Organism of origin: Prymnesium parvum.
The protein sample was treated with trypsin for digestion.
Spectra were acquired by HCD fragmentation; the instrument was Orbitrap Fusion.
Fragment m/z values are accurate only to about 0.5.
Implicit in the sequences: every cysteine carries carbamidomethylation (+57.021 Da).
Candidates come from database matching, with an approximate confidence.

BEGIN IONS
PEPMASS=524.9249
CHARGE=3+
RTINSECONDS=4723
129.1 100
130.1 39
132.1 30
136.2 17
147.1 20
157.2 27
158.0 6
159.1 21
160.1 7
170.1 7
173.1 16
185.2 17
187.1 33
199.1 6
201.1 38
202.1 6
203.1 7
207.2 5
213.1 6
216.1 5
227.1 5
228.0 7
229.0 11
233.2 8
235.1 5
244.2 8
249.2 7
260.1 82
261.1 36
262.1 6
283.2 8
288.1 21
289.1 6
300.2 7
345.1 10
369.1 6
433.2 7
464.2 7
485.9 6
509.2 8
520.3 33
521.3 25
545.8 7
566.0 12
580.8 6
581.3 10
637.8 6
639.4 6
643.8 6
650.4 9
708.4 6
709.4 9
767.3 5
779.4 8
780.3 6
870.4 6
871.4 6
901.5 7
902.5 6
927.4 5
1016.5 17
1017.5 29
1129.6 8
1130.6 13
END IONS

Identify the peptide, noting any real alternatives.
1) TWGVIDDEHPYIK [0.99]

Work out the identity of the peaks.
mz,ion
129.1,y1-H2O
260.1,y2 or a2
520.3,y4
159.1,Imm-W
288.1,b2
147.1,y1
1016.5,y8
136.2,Imm-Y
173.1,b3²⁺
345.1,b3
509.2,y8²⁺
1129.6,y9
901.5,y7
639.4,y5-H2O

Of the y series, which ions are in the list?
y1, y4, y7, y8 and y9.

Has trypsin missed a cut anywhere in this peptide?
No.

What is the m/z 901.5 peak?
m/z 901.5 is assigned as y7, that is, the last 7 residues (DEHPYIK), charge 1+.

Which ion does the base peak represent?
Peak at m/z 129.1, assigned y1-H2O: the last residue (K), charge 1+ after loss of water.